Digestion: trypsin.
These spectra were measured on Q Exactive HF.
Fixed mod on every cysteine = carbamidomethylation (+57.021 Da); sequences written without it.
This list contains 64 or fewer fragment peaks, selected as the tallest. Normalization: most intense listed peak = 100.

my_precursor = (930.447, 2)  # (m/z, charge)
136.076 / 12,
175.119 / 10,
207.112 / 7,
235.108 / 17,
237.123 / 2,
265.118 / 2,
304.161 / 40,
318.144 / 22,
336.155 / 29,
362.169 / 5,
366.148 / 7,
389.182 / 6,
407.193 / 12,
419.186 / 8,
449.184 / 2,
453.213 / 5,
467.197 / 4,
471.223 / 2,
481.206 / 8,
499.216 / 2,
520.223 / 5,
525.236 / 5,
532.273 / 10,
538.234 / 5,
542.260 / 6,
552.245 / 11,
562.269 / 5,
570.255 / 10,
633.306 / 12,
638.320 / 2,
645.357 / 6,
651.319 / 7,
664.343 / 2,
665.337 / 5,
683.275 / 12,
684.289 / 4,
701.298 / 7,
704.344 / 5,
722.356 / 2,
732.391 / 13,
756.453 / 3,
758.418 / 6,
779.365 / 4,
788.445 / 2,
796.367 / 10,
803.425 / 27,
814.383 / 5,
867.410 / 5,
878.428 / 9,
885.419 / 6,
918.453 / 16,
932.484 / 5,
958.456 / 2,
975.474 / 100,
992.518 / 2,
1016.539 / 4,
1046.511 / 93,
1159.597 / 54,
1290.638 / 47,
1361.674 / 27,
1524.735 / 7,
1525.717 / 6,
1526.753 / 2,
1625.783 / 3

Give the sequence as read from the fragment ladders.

Precursor (2+) at m/z 930.447: neutral mass 1858.879 Da.

From the C-terminus, the y series, with water plus one proton (19.018) as its origin:
y1 175.119: +156.101 = R
y2 304.161: +129.042 = E
y3 419.186: +115.025 = D
y4 532.273: +113.087 = L/I
y5 645.357: +113.084 = L/I
y6 732.391: +87.034 = S
y7 803.425: +71.034 = A
y8 918.453: +115.028 = D
y9 975.474: +57.021 = G
y10 1046.511: +71.037 = A
y11 1159.597: +113.086 = L/I
y12 1290.638: +131.041 = M
y13 1361.674: +71.036 = A
y14 1524.735: +163.061 = Y
y15 1625.783: +101.048 = T
The whole peptide (MH+) lies 234.10 above the last y ion, matching perhaps A + Y, or F + S, or H + P (order unknown)

The b-ion series, read from the N-terminus, with a start of 1.007 (one proton):
b2 235.108: +234.101 = perhaps A + Y, or F + S, or H + P (order unknown)
b3 336.155: +101.047 = T
b4 499.216: +163.061 = Y
b5 570.255: +71.039 = A
b6 701.298: +131.043 = M
b7 814.383: +113.085 = L/I
b8 885.419: +71.036 = A

These steps get as far as [234.101 Da]TYAMLAGDASLLDER, leaving the gaps open. I and L are not distinguished.

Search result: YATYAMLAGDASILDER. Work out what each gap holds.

234.101: YA, 234.100 by calculation
Whole peptide: calculated 1858.877 Da, measured 1858.879.

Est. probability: 0.99
Fragment assignments:
m/z 136.076: immonium Y
m/z 175.119: y1
m/z 207.112: a2
m/z 235.108: b2
m/z 237.123: int. TY-CO
m/z 265.118: int. TY
m/z 304.161: y2
m/z 318.144: b3-H2O
m/z 336.155: b3
m/z 366.148: int. YAM
m/z 407.193: int. ATYA
m/z 419.186: y3
m/z 467.197: int. TYAM
m/z 471.223: a4
m/z 481.206: b4-H2O
m/z 499.216: b4
m/z 532.273: y4
m/z 542.260: a5
m/z 552.245: b5-H2O
m/z 570.255: b5
m/z 645.357: y5
m/z 701.298: b6
m/z 732.391: y6
m/z 796.367: b7-H2O
m/z 803.425: y7
m/z 814.383: b7
m/z 867.410: b8-H2O
m/z 885.419: b8
m/z 918.453: y8
m/z 958.456: y9-NH3
m/z 975.474: y9
m/z 1046.511: y10
m/z 1159.597: y11
m/z 1290.638: y12
m/z 1361.674: y13
m/z 1524.735: y14
m/z 1625.783: y15